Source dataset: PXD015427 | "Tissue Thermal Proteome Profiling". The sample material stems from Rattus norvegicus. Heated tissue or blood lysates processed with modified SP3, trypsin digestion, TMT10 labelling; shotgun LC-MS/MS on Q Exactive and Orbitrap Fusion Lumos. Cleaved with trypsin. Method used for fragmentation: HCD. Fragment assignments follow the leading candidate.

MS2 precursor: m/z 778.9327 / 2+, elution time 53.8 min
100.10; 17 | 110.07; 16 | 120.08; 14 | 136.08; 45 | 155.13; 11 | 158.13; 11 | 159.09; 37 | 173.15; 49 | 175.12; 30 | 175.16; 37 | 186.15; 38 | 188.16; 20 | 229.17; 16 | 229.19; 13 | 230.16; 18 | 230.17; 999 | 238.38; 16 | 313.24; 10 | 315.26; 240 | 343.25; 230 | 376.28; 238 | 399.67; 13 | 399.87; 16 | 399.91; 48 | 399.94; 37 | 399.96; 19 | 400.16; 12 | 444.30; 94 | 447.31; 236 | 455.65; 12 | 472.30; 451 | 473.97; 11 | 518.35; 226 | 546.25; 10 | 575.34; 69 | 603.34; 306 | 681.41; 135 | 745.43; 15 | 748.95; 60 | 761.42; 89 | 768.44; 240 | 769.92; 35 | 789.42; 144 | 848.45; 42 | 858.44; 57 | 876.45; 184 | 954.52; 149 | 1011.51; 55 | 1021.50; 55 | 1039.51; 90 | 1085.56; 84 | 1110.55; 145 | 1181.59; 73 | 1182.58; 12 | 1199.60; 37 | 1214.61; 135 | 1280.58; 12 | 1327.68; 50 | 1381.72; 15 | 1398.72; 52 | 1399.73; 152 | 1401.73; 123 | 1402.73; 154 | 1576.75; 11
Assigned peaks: 376.28 -> y1+, 447.31 -> y2+, 518.35 -> y3+, 681.41 -> y4+, 768.44 -> y5+, 954.52 -> y6+, 1085.56 -> y7+, 1214.61 -> y8+, 343.25 -> b1+, 472.30 -> b2+, 603.34 -> b3+, 789.42 -> b4+, 876.45 -> b5+, 1039.51 -> b6+, 1110.55 -> b7+, 1181.59 -> b8+, 858.44 -> b5-H2O+, 1021.50 -> b6-H2O+, 315.26 -> a1+, 444.30 -> a2+, 575.34 -> a3+, 761.42 -> a4+, 848.45 -> a5+, 1011.51 -> a6+, 769.92 -> parent-H2O++, 136.08 -> imm. Y, 159.09 -> imm. W, 230.17 -> tag ion
Candidates:
* (tmt)-IEMWSYAAK(tmt): almost certain, 99%
Error: +2.2 ppm; Backbone bonds with an ion: 8 of 8; Organism: Rattus norvegicus; Residues whose order the peaks leave open: none